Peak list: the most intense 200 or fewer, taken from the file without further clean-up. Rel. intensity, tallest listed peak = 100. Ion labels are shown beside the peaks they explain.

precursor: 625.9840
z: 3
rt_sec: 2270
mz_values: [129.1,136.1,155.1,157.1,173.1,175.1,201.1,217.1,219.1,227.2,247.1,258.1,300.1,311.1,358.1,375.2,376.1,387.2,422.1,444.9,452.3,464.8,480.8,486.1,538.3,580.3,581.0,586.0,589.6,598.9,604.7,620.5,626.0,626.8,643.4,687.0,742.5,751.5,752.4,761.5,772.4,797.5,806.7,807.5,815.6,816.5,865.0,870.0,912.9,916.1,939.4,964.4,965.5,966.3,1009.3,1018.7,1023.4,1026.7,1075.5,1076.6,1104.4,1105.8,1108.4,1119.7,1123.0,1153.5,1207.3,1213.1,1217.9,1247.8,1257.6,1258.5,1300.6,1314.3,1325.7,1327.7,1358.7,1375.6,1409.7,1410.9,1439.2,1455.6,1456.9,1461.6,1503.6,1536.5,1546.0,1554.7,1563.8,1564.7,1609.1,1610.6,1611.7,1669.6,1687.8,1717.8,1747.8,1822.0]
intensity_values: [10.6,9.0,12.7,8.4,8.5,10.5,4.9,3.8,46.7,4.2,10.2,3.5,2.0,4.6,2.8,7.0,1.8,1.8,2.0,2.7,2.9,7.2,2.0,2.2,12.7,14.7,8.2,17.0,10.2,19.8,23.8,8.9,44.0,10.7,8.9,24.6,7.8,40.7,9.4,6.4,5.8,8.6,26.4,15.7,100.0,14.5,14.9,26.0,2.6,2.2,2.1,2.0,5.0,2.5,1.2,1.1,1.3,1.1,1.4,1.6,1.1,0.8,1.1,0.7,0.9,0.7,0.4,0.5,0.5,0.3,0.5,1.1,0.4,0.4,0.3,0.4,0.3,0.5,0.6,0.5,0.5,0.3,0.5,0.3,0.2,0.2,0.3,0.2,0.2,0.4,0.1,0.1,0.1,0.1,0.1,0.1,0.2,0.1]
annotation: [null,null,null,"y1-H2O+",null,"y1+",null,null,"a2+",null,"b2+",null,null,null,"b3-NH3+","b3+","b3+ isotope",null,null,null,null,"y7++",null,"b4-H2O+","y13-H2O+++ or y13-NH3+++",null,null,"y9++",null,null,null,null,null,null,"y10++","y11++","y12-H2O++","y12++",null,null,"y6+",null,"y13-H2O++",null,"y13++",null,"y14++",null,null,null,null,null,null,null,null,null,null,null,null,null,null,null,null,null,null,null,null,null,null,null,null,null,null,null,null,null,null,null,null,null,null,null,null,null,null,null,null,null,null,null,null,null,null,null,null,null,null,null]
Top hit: M(ox)VQESDLERHVTFLR (prob. 99%)
PTMs: oxidation on M1 | Molecular formula: C80H130N24O26S | Mass error: -0.4 ppm | From protein: Alpha-1,3/1,6-mannosyltransferase ALG2 (Alg2, Q9DBE8) | Precursor neutral mass: 1874.930 Da | Stretches of unproven order: L7-E8, H10-L14

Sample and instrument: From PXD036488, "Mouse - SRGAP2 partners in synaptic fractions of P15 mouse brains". In terms of species, the sample is from Mus musculus. Experimental condition: strain: Swiss; material: brain synaptic membrane fraction; time: postnatal day 15; extract: co-immunoprecipitation, on-bead tryptic digest. The protease used was trypsin. The measurements used Orbitrap Fusion as the mass spectrometer and HCD for fragmentation. Expect fragment mass errors of up to 0.5 m/z.